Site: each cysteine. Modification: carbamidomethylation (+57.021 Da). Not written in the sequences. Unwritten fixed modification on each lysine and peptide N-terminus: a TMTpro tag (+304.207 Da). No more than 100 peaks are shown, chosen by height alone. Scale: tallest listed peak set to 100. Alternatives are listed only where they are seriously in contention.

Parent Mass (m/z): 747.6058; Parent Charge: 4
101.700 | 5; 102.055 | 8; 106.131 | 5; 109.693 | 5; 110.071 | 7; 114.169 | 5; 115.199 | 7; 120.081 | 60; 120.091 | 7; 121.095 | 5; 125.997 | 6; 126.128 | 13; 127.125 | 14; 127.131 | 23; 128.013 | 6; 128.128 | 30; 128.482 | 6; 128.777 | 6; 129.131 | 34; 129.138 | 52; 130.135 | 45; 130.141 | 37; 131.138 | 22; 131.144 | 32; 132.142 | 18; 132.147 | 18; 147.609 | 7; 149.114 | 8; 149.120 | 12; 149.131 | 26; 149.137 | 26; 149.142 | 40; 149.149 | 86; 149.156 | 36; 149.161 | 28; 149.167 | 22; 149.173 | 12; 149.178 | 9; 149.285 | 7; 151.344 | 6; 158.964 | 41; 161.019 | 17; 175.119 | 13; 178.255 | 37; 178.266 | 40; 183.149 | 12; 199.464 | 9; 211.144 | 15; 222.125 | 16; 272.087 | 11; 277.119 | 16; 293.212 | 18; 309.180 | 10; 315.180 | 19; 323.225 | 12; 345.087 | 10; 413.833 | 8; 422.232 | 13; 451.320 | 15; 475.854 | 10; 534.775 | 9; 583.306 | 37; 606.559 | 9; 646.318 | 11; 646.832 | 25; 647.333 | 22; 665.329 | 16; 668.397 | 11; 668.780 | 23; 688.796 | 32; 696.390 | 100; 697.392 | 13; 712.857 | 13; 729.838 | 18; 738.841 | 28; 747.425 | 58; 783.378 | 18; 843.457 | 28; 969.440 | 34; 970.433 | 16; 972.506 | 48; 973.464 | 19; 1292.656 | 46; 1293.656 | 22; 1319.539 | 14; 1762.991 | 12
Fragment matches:
mz,ion
175.119,y1 +R
646.318,y5
783.378,y6 +H
969.440,y8 +GE
1292.656,y11 +PLI
646.832,y11²⁺
583.306,b2 +DY
696.390,b3 +I
843.457,b4 +F
972.506,b5 +E
668.397,a3
102.055,immonium E
110.071,immonium H
120.081,immonium F
126.128,reporter ion
127.125,reporter ion
127.131,reporter ion
128.128,reporter ion
129.131,reporter ion
129.138,reporter ion
130.135,reporter ion
130.141,reporter ion
131.138,reporter ion
131.144,reporter ion
132.142,reporter ion
132.147,reporter ion
647.333,y11²⁺ M+1
697.392,b3 M+1
1293.656,y11 M+1
Best hit: DYIFEVMDCSMPLIGEHQVEDR (confidence 90%)
Chemical formula: C123[13C]7H200N30[15N]2O42S3
Calculated monoisotopic mass: 2986.3836 Da
Matched intensity: 46%
Cleavages seen: 9 of 21
Taxon: Mus musculus
Observed mass: 2986.394 Da
Stretches of unproven order: D1-Y2, V6-M11, P12-I14, G15-E16, Q18-D21

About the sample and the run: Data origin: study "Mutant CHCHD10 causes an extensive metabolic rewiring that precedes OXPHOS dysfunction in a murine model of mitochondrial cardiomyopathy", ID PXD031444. Sampled organism(s): Mus musculus. Experimental condition: material: heart. Protein digestion was performed with trypsin. Spectra were acquired by HCD fragmentation; the instrument was Orbitrap Fusion Lumos.